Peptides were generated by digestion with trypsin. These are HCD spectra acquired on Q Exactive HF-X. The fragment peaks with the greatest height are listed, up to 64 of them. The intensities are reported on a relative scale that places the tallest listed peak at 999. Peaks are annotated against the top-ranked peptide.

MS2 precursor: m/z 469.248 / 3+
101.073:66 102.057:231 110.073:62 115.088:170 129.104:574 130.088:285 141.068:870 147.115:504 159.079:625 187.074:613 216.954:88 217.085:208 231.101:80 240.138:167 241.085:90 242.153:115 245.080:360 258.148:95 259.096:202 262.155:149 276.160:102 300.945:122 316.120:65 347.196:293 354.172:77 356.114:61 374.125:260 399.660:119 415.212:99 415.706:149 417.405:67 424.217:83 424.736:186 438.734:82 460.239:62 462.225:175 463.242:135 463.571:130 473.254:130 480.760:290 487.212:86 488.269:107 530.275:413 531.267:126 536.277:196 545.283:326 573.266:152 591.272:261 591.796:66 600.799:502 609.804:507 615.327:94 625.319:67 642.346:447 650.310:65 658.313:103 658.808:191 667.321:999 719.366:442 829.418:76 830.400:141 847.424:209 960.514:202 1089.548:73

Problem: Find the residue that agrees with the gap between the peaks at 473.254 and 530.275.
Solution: It works out to 57.021, which fits glycine (G) (residue mass 57.021).

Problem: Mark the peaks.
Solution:
262.155	y2
473.254	y4
530.275	y5
625.319	y12++
488.269	b4
642.346	b6
438.734	b8++
650.310	y6-NH3
463.242	precursor-H2O+++
463.571	precursor-NH3+++
110.073	immonium H

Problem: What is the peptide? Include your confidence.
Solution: RPYAPGPHGPNSR
Probability: 99%
Close rivals: n/a

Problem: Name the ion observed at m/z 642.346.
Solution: m/z 642.346 corresponds to b6, i.e. the first 6 residues (RPYAPG), charge 1+.